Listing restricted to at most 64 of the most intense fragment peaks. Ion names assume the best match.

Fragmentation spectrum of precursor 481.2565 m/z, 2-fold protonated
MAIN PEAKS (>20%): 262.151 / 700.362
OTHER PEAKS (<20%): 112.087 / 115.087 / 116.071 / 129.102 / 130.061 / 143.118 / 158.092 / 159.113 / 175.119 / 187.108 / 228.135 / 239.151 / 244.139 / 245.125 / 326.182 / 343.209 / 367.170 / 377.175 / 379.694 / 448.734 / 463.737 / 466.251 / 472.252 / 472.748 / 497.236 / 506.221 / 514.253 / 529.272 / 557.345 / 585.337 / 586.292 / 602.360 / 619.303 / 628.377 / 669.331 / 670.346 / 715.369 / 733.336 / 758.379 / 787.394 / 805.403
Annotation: y1 +R 175.119; y2 +S 262.151; y3 +D 377.175; y4 +E 506.221; y5 +L 619.303; b2 +SV 187.108; b3 +R 343.209; b5 +LE 585.337; b6 +D 700.362; b7 +S 787.394; y1-NH3 158.092; y2-H2O 244.139; y2-NH3 245.125; y6-NH3 758.379; y6-NH3++ 379.694; b3-NH3 326.182; a2 159.113; precursor-H2O++ 472.252; precursor-NH3++ 472.748; immonium R-NH3 112.087
Best candidate: SVRLEDSR [high, 99%]
Theoretical neutral mass: 960.4989 Da | Matched intensity: 85% | Bonds covered: 6 of 7 | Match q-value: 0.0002 | Species: Homo sapiens | Measured neutral mass: 960.498 Da | Stretches of unproven order: S1-V2

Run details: Taxon: Homo sapiens. Metaproteomes of ancient human teeth from historic sites were characterised by shotgun proteomics to identify human and microbial proteins and their origins. Several teeth were each analysed as multiple sub-samples, using an iterative database search strategy. The sample: material: ancient tooth. Proteolysis was carried out with trypsin. The data come from Orbitrap Exploris 480.